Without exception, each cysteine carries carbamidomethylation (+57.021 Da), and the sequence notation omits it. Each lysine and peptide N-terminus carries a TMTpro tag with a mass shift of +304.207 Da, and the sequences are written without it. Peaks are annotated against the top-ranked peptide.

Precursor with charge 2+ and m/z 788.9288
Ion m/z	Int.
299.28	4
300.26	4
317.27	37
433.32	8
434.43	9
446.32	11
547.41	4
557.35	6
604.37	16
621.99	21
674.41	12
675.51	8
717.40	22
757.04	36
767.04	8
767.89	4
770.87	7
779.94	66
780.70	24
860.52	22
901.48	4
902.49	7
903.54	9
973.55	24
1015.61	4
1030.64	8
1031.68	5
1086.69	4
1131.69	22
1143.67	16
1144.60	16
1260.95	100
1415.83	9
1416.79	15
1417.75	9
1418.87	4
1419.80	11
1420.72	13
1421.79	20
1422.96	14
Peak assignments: 1260.95 is b10, 779.94 is parent-H2O++, 317.27 is y3, 973.55 is b7, 1131.69 is b9, 717.40 is y7, 860.52 is b6, 604.37 is y6, 674.41 is b4, 446.32 is y4, 903.54 is y9, 1030.64 is b8, 433.32 is b1, 557.35 is b3-H2O, 1031.68 is b8 isotope, 299.28 is y3-H2O
Putative IDs:
1. QAAVSVLGTEPNS - 99%
Molecular formula: C61[13C]7H114N16[15N]2O24; Mass error: +0.1 ppm; Explained intensity: 58%; Backbone bonds with an ion: 7 of 12; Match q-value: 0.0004; Species: Homo sapiens; Precursor neutral mass: 1575.843 Da; Stretches of unproven order: A2-V4, S5-V6, P11-S13

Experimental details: The sample comes from Homo sapiens. Protease for the digest: trypsin. The measurements used Orbitrap Fusion Lumos as the mass spectrometer and CID for fragmentation. The fragment scans are low resolution (about ±0.5 m/z).